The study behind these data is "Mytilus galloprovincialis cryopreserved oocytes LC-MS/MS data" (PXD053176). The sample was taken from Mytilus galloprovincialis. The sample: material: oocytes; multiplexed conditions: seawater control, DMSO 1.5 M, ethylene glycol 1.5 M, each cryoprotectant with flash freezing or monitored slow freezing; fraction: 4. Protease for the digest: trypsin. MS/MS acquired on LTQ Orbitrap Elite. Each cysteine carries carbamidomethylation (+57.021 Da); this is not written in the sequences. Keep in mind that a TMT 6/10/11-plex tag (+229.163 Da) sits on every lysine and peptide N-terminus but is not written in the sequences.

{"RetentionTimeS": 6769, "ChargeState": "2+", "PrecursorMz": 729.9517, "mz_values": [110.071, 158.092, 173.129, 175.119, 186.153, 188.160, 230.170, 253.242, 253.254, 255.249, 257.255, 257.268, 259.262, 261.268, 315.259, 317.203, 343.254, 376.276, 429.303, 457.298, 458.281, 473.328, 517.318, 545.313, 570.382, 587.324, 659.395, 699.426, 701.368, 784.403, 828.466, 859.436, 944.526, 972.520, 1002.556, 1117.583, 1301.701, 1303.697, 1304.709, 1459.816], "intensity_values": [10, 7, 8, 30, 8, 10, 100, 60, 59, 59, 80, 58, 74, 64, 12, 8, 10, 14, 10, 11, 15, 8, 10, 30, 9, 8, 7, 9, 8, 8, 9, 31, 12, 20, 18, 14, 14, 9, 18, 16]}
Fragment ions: 376.276 y1, 457.298 b3, 570.382 b4, 699.426 b5, 828.466 b6, 429.303 a3, 230.170 intact tag
Top hit: GGIIEEAAIK
P(correct): 0.90
Formula: C60[13C]8H117N13[15N]2O19 | Monoisotopic mass: 1457.8859 Da | Precursor error: +2.0 ppm | Share of listed intensity explained: 17% | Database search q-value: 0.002 | Protein: D-3-phosphoglycerate dehydrogenase (MGAL_10B088434, A0A8B6CAF7) | Observed mass: 1457.889 Da | Stretches of unproven order: G1-I3, A7-I9
Likely interfering peptide: IDENTGLITVR/2 at m/z 730.42, with 175.119 y1, 458.281 b2, 587.324 b3, 701.368 b4, 859.436 b6, 972.520 b7, 1002.556 y9, 1117.583 y10